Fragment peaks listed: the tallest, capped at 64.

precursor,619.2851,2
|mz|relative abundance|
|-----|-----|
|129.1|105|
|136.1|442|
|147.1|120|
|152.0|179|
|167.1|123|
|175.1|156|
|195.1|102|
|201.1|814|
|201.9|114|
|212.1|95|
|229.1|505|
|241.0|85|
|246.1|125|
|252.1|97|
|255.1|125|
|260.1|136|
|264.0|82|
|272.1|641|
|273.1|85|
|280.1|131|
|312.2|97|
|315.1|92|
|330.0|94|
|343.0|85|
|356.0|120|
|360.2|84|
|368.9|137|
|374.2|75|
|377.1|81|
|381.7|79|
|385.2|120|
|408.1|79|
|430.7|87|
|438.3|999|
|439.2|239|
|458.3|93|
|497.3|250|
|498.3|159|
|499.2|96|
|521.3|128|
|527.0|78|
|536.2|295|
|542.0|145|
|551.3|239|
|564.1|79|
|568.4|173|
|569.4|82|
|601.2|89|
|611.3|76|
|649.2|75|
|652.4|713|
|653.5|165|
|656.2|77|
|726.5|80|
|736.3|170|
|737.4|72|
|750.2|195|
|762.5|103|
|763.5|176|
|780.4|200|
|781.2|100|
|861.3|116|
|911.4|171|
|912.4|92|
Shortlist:
- DLMQTLPS[+79.9663]PR [confident]
Elemental formula: C49H85N14O19PS
Calculated mass: 1236.5574 Da
Precursor error: -1.4 ppm
Bond coverage: 7 of 9
Protein match: Chromosome transmission fidelity protein 18 homolog (Chtf18, Q8BIW9)
Species: Mus musculus
Precursor neutral mass: 1236.556 Da
Interpreted peaks:
175.1	y1
201.1	a2
229.1	b2
255.1	y2-17
272.1	y2
360.2	b3
438.3	y4-98
536.2	y4
551.3	y5-98
649.2	y5
652.4	y6-98
653.5	y6-98 isotope
750.2	y6
780.4	y7-98
781.2	y7-98 isotope
911.4	y8-98
912.4	y8-98 isotope

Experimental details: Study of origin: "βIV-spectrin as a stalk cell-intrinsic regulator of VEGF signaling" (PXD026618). Sample origin: Mus musculus. Sample conditions: material: endothelial cells; extract: phosphopeptide enrichment, TiO2. The peptides were measured on Orbitrap Fusion Lumos. Fragment tolerance: 0.5 m/z.